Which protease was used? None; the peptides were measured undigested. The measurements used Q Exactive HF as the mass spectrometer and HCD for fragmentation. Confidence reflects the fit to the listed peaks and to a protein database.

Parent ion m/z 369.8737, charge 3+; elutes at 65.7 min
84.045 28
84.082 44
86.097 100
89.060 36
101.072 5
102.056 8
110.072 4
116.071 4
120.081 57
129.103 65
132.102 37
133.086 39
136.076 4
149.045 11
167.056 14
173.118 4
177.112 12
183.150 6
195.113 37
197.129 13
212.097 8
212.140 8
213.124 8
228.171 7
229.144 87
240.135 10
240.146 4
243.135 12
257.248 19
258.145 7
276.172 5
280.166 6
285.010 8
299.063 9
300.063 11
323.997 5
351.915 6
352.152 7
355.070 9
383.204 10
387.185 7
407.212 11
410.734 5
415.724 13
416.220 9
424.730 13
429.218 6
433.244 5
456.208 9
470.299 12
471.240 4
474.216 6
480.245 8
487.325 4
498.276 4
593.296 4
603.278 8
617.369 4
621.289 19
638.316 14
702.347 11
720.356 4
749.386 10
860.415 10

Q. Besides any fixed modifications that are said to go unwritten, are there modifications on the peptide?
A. Negative.

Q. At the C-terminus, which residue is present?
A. L/I, leucine or isoleucine.

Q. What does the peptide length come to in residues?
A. 9 residues.

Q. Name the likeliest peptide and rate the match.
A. KEESFKVQL [99%]

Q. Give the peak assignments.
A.
ion	m/z
y1+	132.102
y4+	487.325
b2+	258.145
b3+	387.185
b4+	474.216
b5+	621.289
b6+	749.386
b7++	424.730
y2-NH3+	243.135
y4-NH3+	470.299
y5-NH3+	617.369
b2-H2O+	240.135
b4-H2O+	456.208
b5-H2O+	603.278
b7-H2O++	415.724
b7-NH3++	416.220
b8-NH3++	480.245
a5+	593.296
E-H2O immonium	84.045
K-NH3 immonium	84.082
L/I immonium	86.097
Q immonium	101.072
E immonium	102.056
F immonium	120.081